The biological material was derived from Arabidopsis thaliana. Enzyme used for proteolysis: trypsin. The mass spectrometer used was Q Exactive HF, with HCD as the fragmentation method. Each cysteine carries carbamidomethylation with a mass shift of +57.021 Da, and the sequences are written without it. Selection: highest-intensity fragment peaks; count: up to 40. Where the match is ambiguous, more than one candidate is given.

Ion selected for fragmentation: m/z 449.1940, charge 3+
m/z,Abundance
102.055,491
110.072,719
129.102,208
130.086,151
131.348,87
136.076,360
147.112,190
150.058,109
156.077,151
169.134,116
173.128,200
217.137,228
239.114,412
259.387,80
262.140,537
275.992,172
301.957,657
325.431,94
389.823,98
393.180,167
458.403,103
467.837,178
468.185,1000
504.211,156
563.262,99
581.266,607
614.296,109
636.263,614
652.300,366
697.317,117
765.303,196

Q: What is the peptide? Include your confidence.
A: THGGDLEDQMDK (almost certain)

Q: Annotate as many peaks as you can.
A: 468.185 (b(5)), 110.072 (imm. H), 636.263 (y(5)), 581.266 (b(6)), 262.140 (y(2)), 102.055 (imm. E), 239.114 (b(2)), 129.102 (y(1)-H2O), 765.303 (y(6)), 147.112 (y(1)), 393.180 (y(3)), 504.211 (y(4)-NH3), 130.086 (y(1)-NH3), 563.262 (b(6)-H2O)

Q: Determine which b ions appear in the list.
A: b2, b5 and b6.

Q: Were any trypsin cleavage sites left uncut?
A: None.

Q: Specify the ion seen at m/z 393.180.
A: The peak at m/z 393.180 is assigned to y(3), which represents the last 3 residues (MDK), charge 1+.